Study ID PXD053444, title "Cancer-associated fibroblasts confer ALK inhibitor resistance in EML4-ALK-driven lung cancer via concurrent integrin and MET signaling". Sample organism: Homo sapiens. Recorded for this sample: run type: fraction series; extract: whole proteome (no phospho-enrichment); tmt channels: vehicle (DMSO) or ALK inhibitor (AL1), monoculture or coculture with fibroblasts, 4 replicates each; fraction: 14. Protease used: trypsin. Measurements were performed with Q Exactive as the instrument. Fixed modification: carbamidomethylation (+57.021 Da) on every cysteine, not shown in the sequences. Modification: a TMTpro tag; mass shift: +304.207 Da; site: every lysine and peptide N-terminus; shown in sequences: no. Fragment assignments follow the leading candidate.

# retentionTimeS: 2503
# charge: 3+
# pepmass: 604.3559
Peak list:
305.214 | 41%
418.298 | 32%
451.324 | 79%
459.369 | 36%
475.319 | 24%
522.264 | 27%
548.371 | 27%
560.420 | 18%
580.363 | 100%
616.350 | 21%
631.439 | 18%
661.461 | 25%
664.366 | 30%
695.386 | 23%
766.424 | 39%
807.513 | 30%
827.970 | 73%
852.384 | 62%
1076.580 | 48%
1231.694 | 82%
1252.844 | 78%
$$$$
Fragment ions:
m/z 451.324: y1 +K
m/z 580.363: y2 +E
m/z 695.386: y3 +D
m/z 766.424: y4 +A
m/z 418.298: b1 +L
m/z 475.319: b2 +G
m/z 1231.694: b9
m/z 616.350: b9²⁺
m/z 305.214: whole tag
Leading candidate: LGARITEADEK
Confidence: 99%
PTMs: only the fixed ones
Calculated monoisotopic mass: 1810.0446 Da
Error: +0.7 ppm
Backbone bonds with an ion: 6 of 10
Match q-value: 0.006
From protein: Large ribosomal subunit protein mL46 (MRPL46, Q9H2W6)
Protein's organism: Homo sapiens
Precursor neutral mass: 1810.046 Da
Order not shown by the fragments: A3-E7